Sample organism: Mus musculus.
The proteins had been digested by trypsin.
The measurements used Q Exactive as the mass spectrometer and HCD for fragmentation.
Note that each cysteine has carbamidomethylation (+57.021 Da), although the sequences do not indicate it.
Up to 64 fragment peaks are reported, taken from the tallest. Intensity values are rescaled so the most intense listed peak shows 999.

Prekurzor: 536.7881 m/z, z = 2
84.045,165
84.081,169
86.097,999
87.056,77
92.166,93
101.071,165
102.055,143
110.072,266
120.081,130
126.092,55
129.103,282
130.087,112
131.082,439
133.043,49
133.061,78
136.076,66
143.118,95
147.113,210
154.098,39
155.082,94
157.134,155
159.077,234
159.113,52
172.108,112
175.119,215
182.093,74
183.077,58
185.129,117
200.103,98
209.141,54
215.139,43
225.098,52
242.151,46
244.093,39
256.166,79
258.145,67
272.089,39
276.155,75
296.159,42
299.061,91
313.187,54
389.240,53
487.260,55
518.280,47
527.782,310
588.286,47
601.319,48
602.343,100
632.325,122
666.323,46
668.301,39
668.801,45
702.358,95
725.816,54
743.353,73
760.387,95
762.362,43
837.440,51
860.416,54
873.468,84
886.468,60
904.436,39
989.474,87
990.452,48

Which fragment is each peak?
| m/z | ion |
|---|---|
| 147.113 | y1 |
| 276.155 | y2 |
| 389.240 | y3 |
| 518.280 | y4 |
| 632.325 | y5 |
| 760.387 | y6 |
| 873.468 | y7 |
| 200.103 | b2 |
| 313.187 | b3 |
| 129.103 | y1-H2O |
| 130.087 | y1-NH3 |
| 258.145 | y2-H2O |
| 743.353 | y6-NH3 |
| 182.093 | b2-H2O |
| 183.077 | b2-NH3 |
| 296.159 | b3-NH3 |
| 666.323 | b6-H2O |
| 101.071 | a1 |
| 172.108 | a2 |
| 527.782 | p-H2O++ |
| 157.134 | int(AL-CO) |
| 185.129 | int(AL) |
| 242.151 | int(LQ) |
| 244.093 | int(NE) |
| 84.045 | imm(E-H2O) |
| 84.081 | imm(K-NH3) |
| 86.097 | imm(L/I) |
| 87.056 | imm(N) |
| 102.055 | imm(E) |

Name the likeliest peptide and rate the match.
QALQNELEK
Reliability: confident

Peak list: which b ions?
b2 and b3.

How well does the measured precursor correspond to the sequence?
Calculated m/z 536.7853 implies an error of +5.2 ppm.